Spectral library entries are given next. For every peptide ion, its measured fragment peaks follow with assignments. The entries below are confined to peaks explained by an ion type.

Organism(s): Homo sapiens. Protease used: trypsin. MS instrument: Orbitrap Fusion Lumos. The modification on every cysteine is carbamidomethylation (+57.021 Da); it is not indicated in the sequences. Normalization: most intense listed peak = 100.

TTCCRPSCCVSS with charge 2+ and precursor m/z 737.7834
133.043 79 immonium C(cam)
175.071 25 y2-H2O
175.108 65 a2
185.092 15 b2-H2O
187.108 23 internal VS
193.082 79 y2
203.103 71 b2
232.111 29 internal CV-CO
260.106 22 internal CV
321.068 14 internal CC
329.127 12 internal CVS-H2O
345.123 26 b3-H2O
347.138 13 internal CVS
503.189 14 b8-H2O^2+
512.194 26 b8^2+
578.213 53 internal TCCR
583.201 18 b9-H2O^2+
592.209 100 b9^2+
632.738 14 b10-H2O^2+
641.744 36 b10^2+
661.254 14 b5-H2O
679.265 96 b5
685.260 19 b11^2+
796.296 23 y7
863.351 32 b7
952.397 19 y8
995.386 18 a8
1023.381 63 b8
1112.428 40 y9
1155.417 29 a9
1183.411 81 b9
1254.483 57 a10
1272.458 69 y10
1282.479 56 b10
Estimated confidence: 99%

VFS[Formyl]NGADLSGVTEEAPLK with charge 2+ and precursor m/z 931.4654
120.081 47 immonium F
129.102 12 y1-H2O
147.113 14 y1
201.123 6 internal LS
211.144 7 internal PL
219.149 59 a2
243.109 7 internal NGA
247.143 32 b2
357.249 75 y3
358.136 10 internal S[Formyl]NGA
362.171 8 b3
428.286 35 y4
516.208 7 b5-NH3
557.329 14 y5
686.373 11 y6
702.276 8 b7-NH3
719.300 8 b7
787.422 45 y7
886.494 9 y8
943.508 56 y9
1030.541 100 y10
1143.626 44 y11
1258.652 59 y12
1329.692 19 y13
1386.712 21 y14
1597.765 6 y16-H2O
1598.766 10 y16-NH3
1615.779 17 y16
Estimated confidence: 90%